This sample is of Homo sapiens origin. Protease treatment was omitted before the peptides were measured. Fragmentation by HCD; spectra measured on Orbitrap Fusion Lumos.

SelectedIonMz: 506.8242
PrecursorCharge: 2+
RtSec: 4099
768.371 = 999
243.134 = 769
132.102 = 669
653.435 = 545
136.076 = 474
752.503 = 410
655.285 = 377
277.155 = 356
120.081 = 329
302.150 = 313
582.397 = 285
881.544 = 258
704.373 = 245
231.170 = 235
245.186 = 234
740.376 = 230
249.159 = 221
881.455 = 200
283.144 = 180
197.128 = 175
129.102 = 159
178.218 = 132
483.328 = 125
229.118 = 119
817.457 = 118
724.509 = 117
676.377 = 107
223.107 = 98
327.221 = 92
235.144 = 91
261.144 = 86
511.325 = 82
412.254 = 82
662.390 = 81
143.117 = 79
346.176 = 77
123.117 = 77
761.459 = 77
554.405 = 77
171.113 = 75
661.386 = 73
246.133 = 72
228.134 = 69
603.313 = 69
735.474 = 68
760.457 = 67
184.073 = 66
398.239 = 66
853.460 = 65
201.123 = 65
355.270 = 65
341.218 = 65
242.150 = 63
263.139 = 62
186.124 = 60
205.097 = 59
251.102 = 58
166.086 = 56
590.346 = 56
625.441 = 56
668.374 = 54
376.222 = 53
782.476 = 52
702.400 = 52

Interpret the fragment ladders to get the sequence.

Precursor m/z 506.8242 at 2+ works out to 1011.634 Da neutral mass.

In the b series, reading runs from the N-terminus and begins at a proton (1.007):
b? 355.270: +354.263 = a gap, left open
b? 483.328: +128.058 = Q
b? 582.397: +99.069 = V
b? 653.435: +71.038 = A
b? 752.503: +99.068 = V
b? 881.544: +129.041 = E
From the last b ion to the whole peptide (MH+ - H2O): 113.09 = L/I

Together the steps give (354.263 Da)QVAVEL, with each open stretch written as its mass. L stands for leucine or isoleucine, which have the same mass.

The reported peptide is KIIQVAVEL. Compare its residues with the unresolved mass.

354.263 Da is KII, whose residues add up to 354.263.
The whole peptide comes to 1011.633 Da, against 1011.634 measured.

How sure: 99%
Fragment matches: 132.10 = y1 +L | 261.14 = y2 +E | 355.27 = b3 +KII | 483.33 = b4 +Q | 582.40 = b5 +V | 653.44 = b6 +A | 327.22 = b6(2+) | 752.50 = b7 +V | 881.54 = b8 +E | 243.13 = y2-H2O | 735.47 = b7-NH3 | 554.41 = a5 | 625.44 = a6 | 724.51 = a7 | 341.22 = internal IQV | 398.24 = internal QVAV | 412.25 = internal IQVA